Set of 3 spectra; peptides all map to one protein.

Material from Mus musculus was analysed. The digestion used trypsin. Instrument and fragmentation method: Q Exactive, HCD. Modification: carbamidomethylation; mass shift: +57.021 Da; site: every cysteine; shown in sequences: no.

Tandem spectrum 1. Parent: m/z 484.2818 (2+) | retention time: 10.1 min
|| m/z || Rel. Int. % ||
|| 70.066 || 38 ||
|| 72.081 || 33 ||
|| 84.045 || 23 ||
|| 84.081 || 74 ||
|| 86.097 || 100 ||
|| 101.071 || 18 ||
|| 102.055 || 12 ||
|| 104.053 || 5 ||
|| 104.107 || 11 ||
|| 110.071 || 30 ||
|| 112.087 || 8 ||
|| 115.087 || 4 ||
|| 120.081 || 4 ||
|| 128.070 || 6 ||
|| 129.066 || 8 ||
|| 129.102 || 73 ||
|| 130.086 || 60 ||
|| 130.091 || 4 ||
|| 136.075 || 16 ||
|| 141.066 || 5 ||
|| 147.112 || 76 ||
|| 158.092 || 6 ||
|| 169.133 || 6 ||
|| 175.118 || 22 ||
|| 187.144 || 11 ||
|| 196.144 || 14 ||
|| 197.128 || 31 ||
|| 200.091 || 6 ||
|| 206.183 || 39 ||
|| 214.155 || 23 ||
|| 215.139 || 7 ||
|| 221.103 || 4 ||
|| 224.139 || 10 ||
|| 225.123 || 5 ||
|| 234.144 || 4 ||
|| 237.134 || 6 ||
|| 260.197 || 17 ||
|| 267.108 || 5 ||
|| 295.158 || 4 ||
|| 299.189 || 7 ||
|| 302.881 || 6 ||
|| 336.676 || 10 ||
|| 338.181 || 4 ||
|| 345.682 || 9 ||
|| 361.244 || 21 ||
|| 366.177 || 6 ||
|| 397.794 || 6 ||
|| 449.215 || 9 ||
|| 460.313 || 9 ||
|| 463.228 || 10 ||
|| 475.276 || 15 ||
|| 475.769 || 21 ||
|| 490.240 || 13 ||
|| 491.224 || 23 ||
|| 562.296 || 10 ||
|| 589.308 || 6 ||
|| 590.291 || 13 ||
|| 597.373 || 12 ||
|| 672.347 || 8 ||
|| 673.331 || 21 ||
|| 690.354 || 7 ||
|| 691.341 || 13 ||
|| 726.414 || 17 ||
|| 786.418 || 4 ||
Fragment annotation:
m/z 147.112: y(1)+
m/z 260.197: y(2)+
m/z 361.244: y(3)+
m/z 460.313: y(4)+
m/z 597.373: y(5)+
m/z 299.189: y(5)++
m/z 726.414: y(6)+
m/z 129.102: y(1)-H2O+
m/z 130.086: y(1)-NH3+
m/z 224.139: b(2)-H2O+
m/z 225.123: b(2)-NH3+
m/z 490.240: b(4)-H2O+
m/z 491.224: b(4)-NH3+
m/z 589.308: b(5)-H2O+
m/z 590.291: b(5)-NH3+
m/z 295.158: b(5)-H2O++
m/z 690.354: b(6)-H2O+
m/z 691.341: b(6)-NH3+
m/z 345.682: b(6)-H2O++
m/z 101.071: a(1)+
m/z 214.155: a(2)+
m/z 475.276: precursor-H2O++
m/z 475.769: precursor-NH3++
m/z 187.144: int TI-CO
m/z 197.128: int TI-H2O
m/z 215.139: int TI
m/z 237.134: int HV
m/z 267.108: int EH
m/z 338.181: int HVT
m/z 366.177: int EHV
m/z 72.081: imm V
m/z 84.045: imm E-H2O
m/z 84.081: imm K-NH3
m/z 86.097: imm L/I
m/z 102.055: imm E
m/z 110.071: imm H
Likeliest peptide: QLEHVTIK (prob. 99%)

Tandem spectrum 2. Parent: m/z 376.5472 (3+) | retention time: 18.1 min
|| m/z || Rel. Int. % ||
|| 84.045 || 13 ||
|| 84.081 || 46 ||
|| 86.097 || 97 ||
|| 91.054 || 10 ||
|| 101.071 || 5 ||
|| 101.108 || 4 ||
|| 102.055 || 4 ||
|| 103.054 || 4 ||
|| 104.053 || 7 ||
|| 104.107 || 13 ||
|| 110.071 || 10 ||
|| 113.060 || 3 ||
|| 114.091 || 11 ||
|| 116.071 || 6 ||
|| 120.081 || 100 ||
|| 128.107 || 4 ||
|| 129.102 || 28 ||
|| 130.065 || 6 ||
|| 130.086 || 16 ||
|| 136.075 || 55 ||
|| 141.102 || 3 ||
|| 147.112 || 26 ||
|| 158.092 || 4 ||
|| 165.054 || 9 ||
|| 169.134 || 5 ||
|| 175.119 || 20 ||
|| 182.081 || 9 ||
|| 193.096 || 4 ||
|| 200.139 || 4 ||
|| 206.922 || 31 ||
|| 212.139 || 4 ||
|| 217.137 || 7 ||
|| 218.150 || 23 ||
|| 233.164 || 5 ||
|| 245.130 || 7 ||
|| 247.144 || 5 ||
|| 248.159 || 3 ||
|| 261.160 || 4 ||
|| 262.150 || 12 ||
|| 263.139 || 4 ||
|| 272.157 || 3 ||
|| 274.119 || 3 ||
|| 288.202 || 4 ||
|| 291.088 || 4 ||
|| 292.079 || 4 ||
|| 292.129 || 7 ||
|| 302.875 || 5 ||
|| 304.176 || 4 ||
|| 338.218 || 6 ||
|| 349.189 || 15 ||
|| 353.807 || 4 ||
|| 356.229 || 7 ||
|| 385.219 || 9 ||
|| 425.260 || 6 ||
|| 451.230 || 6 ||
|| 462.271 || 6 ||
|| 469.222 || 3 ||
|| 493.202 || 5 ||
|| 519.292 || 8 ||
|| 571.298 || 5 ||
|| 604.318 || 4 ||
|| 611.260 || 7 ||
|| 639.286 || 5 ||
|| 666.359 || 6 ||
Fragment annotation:
m/z 147.112: y(1)+
m/z 218.150: y(2)+
m/z 349.189: y(3)+
m/z 462.271: y(4)+
m/z 356.229: b(3)+
m/z 519.292: b(4)+
m/z 666.359: b(5)+
m/z 129.102: y(1)-H2O+
m/z 130.086: y(1)-NH3+
m/z 200.139: y(2)-H2O+
m/z 338.218: b(3)-H2O+
m/z 101.108: a(1)+
m/z 217.137: int IM-CO
m/z 233.164: int FI-CO
m/z 245.130: int IM
m/z 261.160: int FI
m/z 292.129: int QY
m/z 84.045: imm Q-NH3
m/z 84.081: imm K-NH3
m/z 86.097: imm L/I
m/z 101.071: imm Q
m/z 104.053: imm M
m/z 120.081: imm F
m/z 136.075: imm Y
Likeliest peptide: KVQYFIMAK (prob. 99%)

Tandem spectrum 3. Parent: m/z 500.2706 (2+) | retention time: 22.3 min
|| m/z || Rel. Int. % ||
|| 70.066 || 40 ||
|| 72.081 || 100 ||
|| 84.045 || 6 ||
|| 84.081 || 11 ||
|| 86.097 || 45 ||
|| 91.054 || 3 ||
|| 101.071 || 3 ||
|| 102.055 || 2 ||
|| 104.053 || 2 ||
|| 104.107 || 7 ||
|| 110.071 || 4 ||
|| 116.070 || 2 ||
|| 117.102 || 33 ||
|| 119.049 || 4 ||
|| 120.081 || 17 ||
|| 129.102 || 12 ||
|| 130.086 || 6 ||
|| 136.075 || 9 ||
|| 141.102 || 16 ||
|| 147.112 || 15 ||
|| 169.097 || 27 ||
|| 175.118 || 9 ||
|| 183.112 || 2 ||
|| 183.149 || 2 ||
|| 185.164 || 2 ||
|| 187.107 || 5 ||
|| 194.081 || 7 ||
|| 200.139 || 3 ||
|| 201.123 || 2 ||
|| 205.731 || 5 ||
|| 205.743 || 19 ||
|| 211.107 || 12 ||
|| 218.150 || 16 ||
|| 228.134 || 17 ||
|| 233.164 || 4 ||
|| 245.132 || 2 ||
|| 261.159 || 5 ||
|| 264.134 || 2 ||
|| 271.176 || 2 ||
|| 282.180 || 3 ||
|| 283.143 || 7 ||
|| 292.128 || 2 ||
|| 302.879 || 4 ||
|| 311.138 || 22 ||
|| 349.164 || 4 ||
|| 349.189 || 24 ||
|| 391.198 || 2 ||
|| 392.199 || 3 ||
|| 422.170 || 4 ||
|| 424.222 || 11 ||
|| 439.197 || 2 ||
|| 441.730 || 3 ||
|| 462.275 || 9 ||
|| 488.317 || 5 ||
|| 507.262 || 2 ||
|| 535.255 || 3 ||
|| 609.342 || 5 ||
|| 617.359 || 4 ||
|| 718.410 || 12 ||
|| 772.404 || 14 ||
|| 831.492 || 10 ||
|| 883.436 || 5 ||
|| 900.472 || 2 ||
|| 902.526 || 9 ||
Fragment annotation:
m/z 147.112: y(1)+
m/z 218.150: y(2)+
m/z 349.189: y(3)+
m/z 462.275: y(4)+
m/z 609.342: y(5)+
m/z 772.404: y(6)+
m/z 900.472: y(7)+
m/z 228.134: b(2)+
m/z 391.198: b(3)+
m/z 129.102: y(1)-H2O+
m/z 130.086: y(1)-NH3+
m/z 201.123: y(2)-NH3+
m/z 883.436: y(7)-NH3+
m/z 211.107: b(2)-NH3+
m/z 200.139: a(2)+
m/z 233.164: int FI-CO
m/z 245.132: int IM
m/z 261.159: int FI
m/z 264.134: int QY-CO
m/z 283.143: int YF-CO
m/z 292.128: int QY
m/z 311.138: int YF
m/z 392.199: int FIM
m/z 424.222: int YFI
m/z 439.197: int QYF
m/z 72.081: imm V
m/z 84.045: imm Q-NH3
m/z 84.081: imm K-NH3
m/z 86.097: imm L/I
m/z 101.071: imm Q
m/z 104.053: imm M
m/z 120.081: imm F
m/z 136.075: imm Y
Likeliest peptide: VQYFIMAK (prob. 99%)

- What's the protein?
  Laforin (Epm2a, Q9WUA5).

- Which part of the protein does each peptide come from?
  QLEHVTIK (171-178), KVQYFIMAK (290-298), VQYFIMAK (291-298).

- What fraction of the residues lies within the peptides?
  Coverage 5% (17/330 residues).